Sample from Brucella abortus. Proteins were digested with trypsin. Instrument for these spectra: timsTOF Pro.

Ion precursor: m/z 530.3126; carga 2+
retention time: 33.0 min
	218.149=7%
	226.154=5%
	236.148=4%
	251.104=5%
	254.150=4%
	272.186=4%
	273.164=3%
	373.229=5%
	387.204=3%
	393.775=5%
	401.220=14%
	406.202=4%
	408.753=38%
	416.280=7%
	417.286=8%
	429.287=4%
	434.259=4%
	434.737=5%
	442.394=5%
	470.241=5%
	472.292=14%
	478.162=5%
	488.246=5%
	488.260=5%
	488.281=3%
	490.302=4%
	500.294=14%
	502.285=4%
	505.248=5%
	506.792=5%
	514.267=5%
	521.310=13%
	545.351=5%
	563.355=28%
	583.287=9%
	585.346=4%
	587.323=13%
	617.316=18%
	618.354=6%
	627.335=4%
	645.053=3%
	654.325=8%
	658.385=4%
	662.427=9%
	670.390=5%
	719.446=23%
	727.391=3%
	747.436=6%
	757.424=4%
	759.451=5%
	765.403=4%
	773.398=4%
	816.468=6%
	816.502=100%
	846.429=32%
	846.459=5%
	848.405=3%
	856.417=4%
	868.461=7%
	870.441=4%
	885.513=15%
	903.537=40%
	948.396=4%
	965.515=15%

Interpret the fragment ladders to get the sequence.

The 2+ precursor at m/z 530.3126 corresponds to a neutral mass of 1058.611 Da.

y series from the C-terminal end, starting value H2O + H+ (19.018):
y2 218.149: +199.131 = a gap that fits A + K (order open)
y4 416.280: +198.131 = maybe V + V
y5 563.355: +147.075 = F
y6 662.427: +99.072 = V
y7 719.446: +57.019 = G
y8 816.502: +97.056 = P
y9 903.537: +87.035 = S
From the last y ion to the whole peptide (MH+): 156.08 = a gap that fits G + V (order open)

Together the steps give (156.08 Da)SPGVF(198.131 Da)(199.131 Da), with each open stretch written as its mass.

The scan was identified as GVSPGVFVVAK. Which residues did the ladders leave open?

GV weighs 156.090, for the gap of 156.08.
VV weighs 198.137, for the gap of 198.131.
AK weighs 199.132, for the gap of 199.131.
Total: 1058.612 Da calculated, 1058.611 Da from the precursor.

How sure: 0.99
Peak annotations: y2 = 218.15 | PGV internal = 254.15 | PGVF internal = 401.22 | y8²⁺ = 408.75 | y4 = 416.28 | parent-H2O²⁺ = 521.31 | y5 = 563.36 | y6 = 662.43 | y7 = 719.45 | y8 = 816.50 | y9-H2O = 885.51 | y9 = 903.54